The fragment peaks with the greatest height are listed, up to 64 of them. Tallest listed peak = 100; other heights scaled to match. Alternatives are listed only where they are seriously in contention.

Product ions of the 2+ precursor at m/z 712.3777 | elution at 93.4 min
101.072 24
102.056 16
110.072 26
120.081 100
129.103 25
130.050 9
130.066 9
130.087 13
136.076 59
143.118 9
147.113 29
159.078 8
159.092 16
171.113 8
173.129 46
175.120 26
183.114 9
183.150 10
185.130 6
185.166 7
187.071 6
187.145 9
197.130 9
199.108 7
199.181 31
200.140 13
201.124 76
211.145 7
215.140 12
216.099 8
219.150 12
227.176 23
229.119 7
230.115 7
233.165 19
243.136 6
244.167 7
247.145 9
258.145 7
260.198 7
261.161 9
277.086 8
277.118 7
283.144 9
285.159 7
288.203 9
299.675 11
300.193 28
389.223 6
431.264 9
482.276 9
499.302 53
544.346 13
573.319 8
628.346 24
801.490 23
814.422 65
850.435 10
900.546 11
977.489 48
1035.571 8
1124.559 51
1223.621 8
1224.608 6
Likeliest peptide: SLVFYWEPLNR (99%)
Calculated monoisotopic mass: 1422.7296 Da
Intensity explained: 57%
Cleavages seen: 7 of 10
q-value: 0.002
Protein's organism: Homo sapiens
Cleavage: one end was not made by the enzyme
Annotated peaks: immonium E = 102.056, immonium F = 120.081, immonium Y = 136.076, immonium W = 159.092, a2+ = 173.129, y1+ = 175.120, b2-H2O+ = 183.114, int. PL-CO = 183.150, b2+ = 201.124, int. PL = 211.145, int. VF-CO = 219.150, int. VF = 247.145, b3+ = 300.193, y4-NH3+ = 482.276, y4+ = 499.302, y5+ = 628.346, y6+ = 814.422, y7+ = 977.489, y8+ = 1124.559, y9+ = 1223.621

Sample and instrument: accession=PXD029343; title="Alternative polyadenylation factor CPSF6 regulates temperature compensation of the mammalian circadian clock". Species of origin: Homo sapiens. The sample: strain: U-2 OS; material: cells. The peptides result from digestion with trypsin. Fragmentation was carried out by HCD, with Q Exactive HF as the instrument.